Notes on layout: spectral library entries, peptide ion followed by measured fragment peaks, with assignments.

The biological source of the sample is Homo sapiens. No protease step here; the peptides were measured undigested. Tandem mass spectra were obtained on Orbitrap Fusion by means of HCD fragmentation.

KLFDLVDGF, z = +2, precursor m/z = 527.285
#1 (84.044, 166)
#2 (84.081, 845) = imm(K-NH3)
#3 (86.096, 701) = imm(L/I)
#4 (87.044, 93)
#5 (91.054, 109)
#6 (110.071, 95)
#7 (118.086, 227)
#8 (120.081, 999) = imm(F)
#9 (129.102, 696)
#10 (132.102, 124)
#11 (136.076, 174)
#12 (143.118, 217)
#13 (166.086, 748) = y1
#14 (173.129, 186)
#15 (177.102, 141)
#16 (197.165, 81)
#17 (201.124, 160)
#18 (219.134, 130)
#19 (223.108, 461) = y2
#20 (233.165, 100)
#21 (235.119, 156)
#22 (242.187, 80) = b2
#23 (274.119, 151)
#24 (320.124, 154) = y3-H2O
#25 (338.135, 294) = y3
#26 (376.187, 138) = int(LFD)
#27 (389.255, 171) = b3
#28 (437.204, 88) = y4
#29 (504.283, 159) = b4
#30 (518.281, 122) = prec-H2O++
#31 (524.344, 108)
#32 (617.367, 440) = b5
#33 (716.435, 660) = b6
#34 (793.444, 85)
#35 (831.462, 371) = b7
#36 (834.344, 110)
#37 (882.366, 90)
#38 (883.368, 105)
#39 (888.482, 350) = b8
#40 (935.391, 118)
Estimated probability: 0.99